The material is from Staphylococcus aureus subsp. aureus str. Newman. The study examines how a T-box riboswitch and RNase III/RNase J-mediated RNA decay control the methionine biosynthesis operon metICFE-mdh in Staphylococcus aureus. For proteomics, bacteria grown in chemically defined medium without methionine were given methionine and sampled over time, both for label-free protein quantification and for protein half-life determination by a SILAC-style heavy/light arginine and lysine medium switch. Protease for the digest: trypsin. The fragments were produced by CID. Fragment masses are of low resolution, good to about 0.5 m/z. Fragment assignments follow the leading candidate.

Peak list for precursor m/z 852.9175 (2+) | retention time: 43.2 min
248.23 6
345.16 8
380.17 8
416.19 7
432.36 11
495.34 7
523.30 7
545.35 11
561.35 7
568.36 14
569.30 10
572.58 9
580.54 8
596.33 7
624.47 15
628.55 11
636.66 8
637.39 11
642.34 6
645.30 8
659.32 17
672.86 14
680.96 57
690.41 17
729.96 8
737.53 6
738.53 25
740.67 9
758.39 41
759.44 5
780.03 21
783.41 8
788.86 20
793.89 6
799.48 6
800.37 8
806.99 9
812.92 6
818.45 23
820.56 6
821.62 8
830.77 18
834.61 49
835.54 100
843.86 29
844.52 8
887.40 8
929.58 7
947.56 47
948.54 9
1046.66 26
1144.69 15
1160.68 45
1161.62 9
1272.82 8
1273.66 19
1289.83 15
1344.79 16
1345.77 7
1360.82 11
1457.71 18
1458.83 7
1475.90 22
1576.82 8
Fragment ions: 248.23 -> y2 +TK, 432.36 -> y4 +AI, 561.35 -> y5 +E, 690.41 -> y6 +E, 818.45 -> y7 +K, 947.56 -> y8 +E, 1046.66 -> y9 +V, 1160.68 -> y10 +N, 1289.83 -> y11 +E, 645.30 -> y11++, 1360.82 -> y12 +A, 680.96 -> y12++, 1475.90 -> y13 +D, 738.53 -> y13++, 1576.82 -> y14 +T, 788.86 -> y14++, 345.16 -> b3 +[Carbamidomethyl]-ATD, 416.19 -> b4 +A, 545.35 -> b5 +E, 659.32 -> b6 +N, 758.39 -> b7 +V, 887.40 -> b8 +E, 1144.69 -> b10 +KE, 1273.66 -> b11 +E, 637.39 -> b11++, 1344.79 -> b12 +A, 672.86 -> b12++, 1457.71 -> b13 +I, 929.58 -> y8-H2O, 1272.82 -> y11-NH3, 642.34 -> b6-NH3, 780.03 -> b14++ or y14-H2O++, 843.86 -> parent-H2O++, 759.44 -> b7 isotope, 948.54 -> y8 isotope, 1161.62 -> y10 isotope, 1345.77 -> b12 isotope
Sequence: [Carbamidomethyl]-ATDAENVEKEEAITK (prob. 0.90)
Mods: carbamidomethylation on the N-terminus
Molecular formula: C70H117N19O30
Taxon: Staphylococcus aureus
Observed mass: 1703.820 Da
Stretches of unproven order: T14-K15